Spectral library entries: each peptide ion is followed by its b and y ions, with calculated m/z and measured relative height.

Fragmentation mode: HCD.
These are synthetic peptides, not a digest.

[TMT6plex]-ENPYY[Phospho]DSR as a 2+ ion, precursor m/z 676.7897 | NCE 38
175.119 13 y1
262.151 100 y2
359.213 19 b1
377.178 2 y3
473.256 31 b2
570.308 3 b3
620.208 2 y4
733.372 10 b4
880.324 10 y6
976.401 4 b5
994.367 7 y7
1091.428 17 b6
1178.460 4 b7

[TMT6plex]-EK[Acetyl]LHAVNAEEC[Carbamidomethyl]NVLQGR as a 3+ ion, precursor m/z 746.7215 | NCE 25
175.119 9 y1
232.140 15 y2
360.199 15 y3
390.234 69 b4²⁺
425.753 100 b5²⁺
473.283 19 y4
475.287 58 b6²⁺
532.309 68 b7²⁺
567.827 70 b8²⁺
632.348 36 b9²⁺
642.402 12 b3
686.394 10 y6
696.870 29 b10²⁺
779.461 16 b4
833.906 23 b12²⁺
846.425 16 y7
883.441 30 b13²⁺
939.983 9 b14²⁺
975.468 22 y8
1104.510 34 y9
1175.547 23 y10
1289.590 38 y11

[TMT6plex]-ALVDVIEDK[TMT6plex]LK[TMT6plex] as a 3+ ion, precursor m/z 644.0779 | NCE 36
301.207 31 b1
376.276 40 y1
414.291 29 b2
423.812 100 y3²⁺
481.326 22 y4²⁺
489.360 15 y2
513.360 22 b3
545.847 16 y5²⁺
602.389 10 y6²⁺
628.387 56 b4
651.924 45 y7²⁺
709.437 21 y8²⁺
721.437 19 b9²⁺
727.455 22 b5
758.971 20 y9²⁺
777.979 12 b10²⁺
815.513 19 y10²⁺
840.539 15 b6
846.618 8 y3
961.645 6 y4
969.582 7 b7
1084.609 20 b8
1090.687 7 y5
1203.771 5 y6

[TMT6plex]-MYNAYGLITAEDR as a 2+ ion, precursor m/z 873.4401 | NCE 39
175.119 100 y1
290.146 43 y2
361.211 61 b1
419.188 6 y3
490.226 9 y4
524.274 26 b2
591.273 12 y5
638.317 43 b3
704.357 7 y6
709.354 39 b4
872.417 22 b5
874.463 15 y8
929.439 50 b6
1037.526 17 y9
1042.523 39 b7
1108.563 16 y10
1155.607 8 b8
1222.606 19 y11
1385.670 26 y12

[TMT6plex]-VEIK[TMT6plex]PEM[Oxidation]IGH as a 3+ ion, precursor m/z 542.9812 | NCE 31
156.077 100 y1
213.098 49 y2
326.182 7 y3
329.239 4 b1
458.281 5 b2
464.815 57 b4²⁺
473.218 2 y4
513.342 2 b5²⁺
571.365 2 b3
577.863 28 b6²⁺
585.331 1 y8²⁺
651.381 27 b7²⁺
699.313 3 y6
707.923 16 b8²⁺
736.433 37 b9²⁺

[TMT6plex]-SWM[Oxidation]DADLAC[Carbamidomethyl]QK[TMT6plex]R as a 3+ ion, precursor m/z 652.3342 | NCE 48
175.119 78 y1
266.692 4 y2²⁺
317.202 100 b1
330.721 11 y3²⁺
410.737 5 y4²⁺
446.255 7 y5²⁺
502.797 50 y6²⁺
503.282 46 b2
532.377 5 y2
560.311 3 y7²⁺
595.829 11 y8²⁺
650.317 3 b3
653.343 3 y9²⁺
660.435 3 y3
765.344 5 b4
820.466 5 y4
891.503 6 y5
951.408 3 b6
1004.587 9 y6
1119.614 3 y7
1190.651 4 y8
1305.678 2 y9